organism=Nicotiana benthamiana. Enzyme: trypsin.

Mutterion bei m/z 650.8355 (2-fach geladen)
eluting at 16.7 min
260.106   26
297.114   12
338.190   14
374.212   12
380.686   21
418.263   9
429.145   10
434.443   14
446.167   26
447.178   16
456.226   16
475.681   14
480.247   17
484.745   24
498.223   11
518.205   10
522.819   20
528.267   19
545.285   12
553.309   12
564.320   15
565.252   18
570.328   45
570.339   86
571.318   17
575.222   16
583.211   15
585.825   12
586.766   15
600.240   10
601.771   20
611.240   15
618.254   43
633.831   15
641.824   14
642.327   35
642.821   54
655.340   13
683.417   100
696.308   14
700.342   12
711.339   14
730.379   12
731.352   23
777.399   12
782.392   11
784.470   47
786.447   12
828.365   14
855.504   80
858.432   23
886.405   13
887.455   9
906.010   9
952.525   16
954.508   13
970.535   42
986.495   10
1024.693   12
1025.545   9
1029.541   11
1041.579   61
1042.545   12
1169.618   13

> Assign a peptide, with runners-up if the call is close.
MQADATLPVAQR
P(correct): 99%

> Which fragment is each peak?
ion	m/z
y3 +AQR	374.21
y5 +PV	570.34
y6 +L	683.42
y7 +T	784.47
y8 +A	855.50
y9 +D	970.54
y10 +A	1041.58
y11 +Q	1169.62
b2 +MQ	260.11
b4 +AD	446.17
b6 +AT	618.25
b7 +L	731.35
y5-NH3	553.31
y9-H2O	952.53
b4-NH3	429.15
b6-H2O	600.24
precursor-H2O^2+	641.82
precursor-NH3^2+	642.33

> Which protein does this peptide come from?
Mitochondrial dicarboxylate/tricarboxylate transporter DTC-like (LOC104213805, A0A1U7V5I7, Nicotiana sylvestris), residues 135 to 146; it is shared, with other genes numbering 2.

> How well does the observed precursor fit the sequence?
Theory gives m/z 650.8375; the error is then -3.1 ppm.